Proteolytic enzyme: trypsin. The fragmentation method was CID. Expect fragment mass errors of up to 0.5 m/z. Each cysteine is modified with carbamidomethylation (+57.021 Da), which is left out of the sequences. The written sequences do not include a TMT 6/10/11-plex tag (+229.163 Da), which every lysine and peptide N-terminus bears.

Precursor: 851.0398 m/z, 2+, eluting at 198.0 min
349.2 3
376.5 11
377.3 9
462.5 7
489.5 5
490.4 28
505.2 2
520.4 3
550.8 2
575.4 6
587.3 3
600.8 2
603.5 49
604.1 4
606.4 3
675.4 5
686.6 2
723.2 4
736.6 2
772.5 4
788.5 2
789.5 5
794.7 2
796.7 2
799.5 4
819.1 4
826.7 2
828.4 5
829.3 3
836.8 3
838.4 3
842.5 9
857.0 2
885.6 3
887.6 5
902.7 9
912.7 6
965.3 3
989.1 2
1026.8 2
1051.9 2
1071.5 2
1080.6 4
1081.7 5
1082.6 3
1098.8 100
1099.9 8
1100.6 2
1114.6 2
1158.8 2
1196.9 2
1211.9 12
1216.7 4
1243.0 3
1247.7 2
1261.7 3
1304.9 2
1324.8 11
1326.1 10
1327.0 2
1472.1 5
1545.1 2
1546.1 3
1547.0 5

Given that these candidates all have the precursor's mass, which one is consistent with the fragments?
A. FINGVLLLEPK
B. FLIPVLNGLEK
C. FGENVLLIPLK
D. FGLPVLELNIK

B = FLIPVLNGLEK. Ion matches (b and y): 11 for A, 17 for B, 5 for C and 8 for D.

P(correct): 0.99
Annotation:
- y1, 376.5
- y4, 675.4
- y5, 789.5
- y6, 902.7
- y8, 1098.8
- y9, 1211.9
- y10, 1324.8
- b1, 377.3
- b2, 490.4
- b3, 603.5
- b5, 799.5
- b6, 912.7
- b7, 1026.8
- b9, 1196.9
- y5-NH3, 772.5
- y6-NH3, 885.6
- y8-NH3, 1081.7
- a1, 349.2
- a2, 462.5
- a3, 575.4
- precursor-H2O²⁺, 842.5
- y8-NH3+i, 1082.6
- y8+i, 1099.9